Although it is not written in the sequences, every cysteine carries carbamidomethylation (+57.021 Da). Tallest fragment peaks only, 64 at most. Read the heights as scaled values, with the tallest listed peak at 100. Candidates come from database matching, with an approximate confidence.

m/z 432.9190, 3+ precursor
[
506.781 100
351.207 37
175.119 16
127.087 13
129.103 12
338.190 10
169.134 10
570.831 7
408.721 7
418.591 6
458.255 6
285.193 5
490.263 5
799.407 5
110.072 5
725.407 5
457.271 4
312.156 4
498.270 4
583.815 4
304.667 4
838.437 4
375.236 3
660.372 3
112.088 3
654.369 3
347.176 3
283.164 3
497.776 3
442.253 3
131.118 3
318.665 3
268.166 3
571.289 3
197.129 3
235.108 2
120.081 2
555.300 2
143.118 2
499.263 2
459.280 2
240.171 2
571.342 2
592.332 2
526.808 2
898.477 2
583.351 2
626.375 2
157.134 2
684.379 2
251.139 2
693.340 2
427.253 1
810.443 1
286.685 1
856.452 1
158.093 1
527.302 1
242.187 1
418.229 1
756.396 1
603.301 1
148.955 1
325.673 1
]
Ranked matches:
  IK[+43.0058]PVDIGRAER	more likely than not, 70%
  [+43.0058]-IKPVDIGRAER	less likely, 20%
Protein: Uncharacterized protein (NITINOP_0477, A0A0S4KQ22)
Taxon: Candidatus Nitrospira
Ions assigned for the first candidate:
y1	175.12
y6^2	351.21
y7^2	408.72
y8^2	458.26
y9^2	506.78
y9^3	338.19
y10^2	592.33
b2	285.19
y1-NH3	158.09
y6-NH3	684.38
y7-NH3	799.41
y8-NH3	898.48
y9-H2O^2	497.78
y9-NH3^2	498.27
y10-NH3^2	583.82
b2-NH3	268.17
int PV-CO	169.13
int PV	197.13
int PVD	312.16
immonium R-NH3	112.09

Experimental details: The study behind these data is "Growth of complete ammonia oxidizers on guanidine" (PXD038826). Sampled organism(s): Candidatus Nitrospira inopinata. Protease for the digest: trypsin. Instrument and fragmentation method: Q Exactive HF, HCD.